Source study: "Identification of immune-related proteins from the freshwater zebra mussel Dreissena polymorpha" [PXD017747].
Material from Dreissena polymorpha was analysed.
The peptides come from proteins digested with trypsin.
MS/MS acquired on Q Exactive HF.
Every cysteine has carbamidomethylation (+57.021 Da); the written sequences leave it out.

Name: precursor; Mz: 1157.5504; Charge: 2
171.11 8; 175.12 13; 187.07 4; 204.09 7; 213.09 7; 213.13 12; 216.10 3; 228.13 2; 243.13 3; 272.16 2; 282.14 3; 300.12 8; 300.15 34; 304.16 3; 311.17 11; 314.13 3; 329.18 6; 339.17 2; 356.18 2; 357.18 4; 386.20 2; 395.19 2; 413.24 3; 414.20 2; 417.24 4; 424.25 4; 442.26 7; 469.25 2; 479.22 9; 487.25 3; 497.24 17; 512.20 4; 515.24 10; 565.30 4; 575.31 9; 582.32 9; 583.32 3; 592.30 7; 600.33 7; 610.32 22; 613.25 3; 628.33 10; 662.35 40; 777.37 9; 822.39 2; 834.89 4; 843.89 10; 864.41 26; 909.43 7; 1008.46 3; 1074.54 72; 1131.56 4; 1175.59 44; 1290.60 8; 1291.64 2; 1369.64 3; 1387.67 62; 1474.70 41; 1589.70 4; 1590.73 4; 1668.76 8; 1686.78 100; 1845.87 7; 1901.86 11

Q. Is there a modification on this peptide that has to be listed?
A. None to report.

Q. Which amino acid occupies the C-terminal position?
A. Arginine [R].

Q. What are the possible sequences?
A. IGELGGTPDSPDTPISDSGTLER 90%

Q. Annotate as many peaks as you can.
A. y16 (1686.78), y10 (1074.54), y13 (1387.67), y11 (1175.59), y14 (1474.70), y6 (662.35), b3 (300.15), y8 (864.41), b7-18 (610.32), y1 (175.12), y19 (1901.86), b7 (628.33), y16^2 (843.89), y7 (777.37), y5 (575.31), y12 (1290.60), int PDS (300.12), b2 (171.11), y16-18 (1668.76), int PD (213.09), b10-18 (909.43), a7 (600.33), int LGGT (329.18), y3 (417.24), int PDSPD (512.20), int GELG (357.18), y15 (1589.70), int GE (187.07), y16-18^2 (834.89), int GGT (216.10), int TPD (314.13), int EL (243.13), b3-18 (282.14), int PDSPDT (613.25), b4 (413.24), y13-18 (1369.64), y2 (304.16), a3 (272.16), int LGG (228.13), b9-18 (822.39)

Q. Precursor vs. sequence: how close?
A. That is an error of -4.7 ppm, since the calculated m/z is 1157.5559.